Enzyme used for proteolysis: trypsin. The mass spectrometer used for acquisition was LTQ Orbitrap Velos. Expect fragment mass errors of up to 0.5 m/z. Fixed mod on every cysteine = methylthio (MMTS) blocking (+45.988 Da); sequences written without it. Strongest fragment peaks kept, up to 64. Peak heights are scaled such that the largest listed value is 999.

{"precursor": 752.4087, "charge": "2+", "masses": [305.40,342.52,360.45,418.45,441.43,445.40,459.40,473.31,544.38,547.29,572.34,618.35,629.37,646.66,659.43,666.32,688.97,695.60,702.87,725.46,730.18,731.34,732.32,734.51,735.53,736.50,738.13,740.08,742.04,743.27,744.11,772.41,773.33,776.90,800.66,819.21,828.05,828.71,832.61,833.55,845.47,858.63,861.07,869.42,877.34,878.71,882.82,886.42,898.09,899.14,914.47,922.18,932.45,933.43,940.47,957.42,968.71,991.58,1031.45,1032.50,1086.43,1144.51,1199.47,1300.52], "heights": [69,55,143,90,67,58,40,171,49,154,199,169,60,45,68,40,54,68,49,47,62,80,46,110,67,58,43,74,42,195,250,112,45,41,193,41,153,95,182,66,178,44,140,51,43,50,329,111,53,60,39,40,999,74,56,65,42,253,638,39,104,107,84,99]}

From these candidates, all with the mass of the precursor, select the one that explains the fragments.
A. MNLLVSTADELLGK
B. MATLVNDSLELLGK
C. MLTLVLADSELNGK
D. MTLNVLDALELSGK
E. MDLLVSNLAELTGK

E, that is, MDLLVSNLAELTGK. Matched ions (b and y): 4 for A, 3 for B, 5 for C, 5 for D and 20 for E.

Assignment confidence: 0.99
Explained peaks: 932.45 y9; 1031.45 y10; 572.34 b5; 743.27 precursor-H2O++; 845.47 y8; 473.31 b4; 618.35 y6; 547.29 y5; 886.42 b8; 1144.51 y11; 1086.43 b10; 1300.52 b12; 418.45 y4; 1199.47 b11; 731.34 y7; 933.43 y9 M+1; 659.43 b6; 957.42 b9; 629.37 y12++; 940.47 b9-NH3; 869.42 b8-NH3; 544.38 a5; 732.32 y7 M+1; 914.47 y9-H2O; 1032.50 y10 M+1